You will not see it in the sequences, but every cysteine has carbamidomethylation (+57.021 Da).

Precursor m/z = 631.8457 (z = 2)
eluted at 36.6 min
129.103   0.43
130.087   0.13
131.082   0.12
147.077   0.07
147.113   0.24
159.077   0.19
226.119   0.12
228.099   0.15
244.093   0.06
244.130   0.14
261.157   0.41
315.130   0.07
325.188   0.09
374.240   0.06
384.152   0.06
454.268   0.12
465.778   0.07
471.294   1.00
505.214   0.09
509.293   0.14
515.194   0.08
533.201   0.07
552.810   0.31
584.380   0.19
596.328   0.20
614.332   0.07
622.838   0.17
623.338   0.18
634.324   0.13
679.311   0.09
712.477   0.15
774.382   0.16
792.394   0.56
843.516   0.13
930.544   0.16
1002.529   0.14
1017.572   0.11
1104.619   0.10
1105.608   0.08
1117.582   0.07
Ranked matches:
1) ASSSSMKIPLNK (secure, 99%)
Formula: C53H95N15O18S | Calculated mass: 1261.6700 Da | Precursor mass error: +5.4 ppm | Share of listed intensity explained: 88% | Source protein: Sorting nexin-9 (SNX9, Q9Y5X1) | Organism: Homo sapiens | Residues whose order the peaks leave open: none
Ion assignments:
129.103: y1-H2O
130.087: y1-NH3
131.082: a2
147.113: y1
159.077: b2
228.099: b3-H2O
244.130: y2-NH3
261.157: y2
315.130: b4-H2O
325.188: PLN internal
374.240: y3
454.268: y4-NH3
465.778: y8++
471.294: y4
509.293: y9++
533.201: b6-H2O
552.810: y10++
584.380: y5
596.328: y11++
622.838: precursor-H2O++
623.338: precursor-NH3++
679.311: b7
712.477: y6
774.382: b8-H2O
792.394: b8
843.516: y7
930.544: y8
1002.529: b10
1017.572: y9
1104.619: y10

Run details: Taxonomy: Homo sapiens. Proteins were cut into peptides with trypsin. Precursor fragmentation: HCD.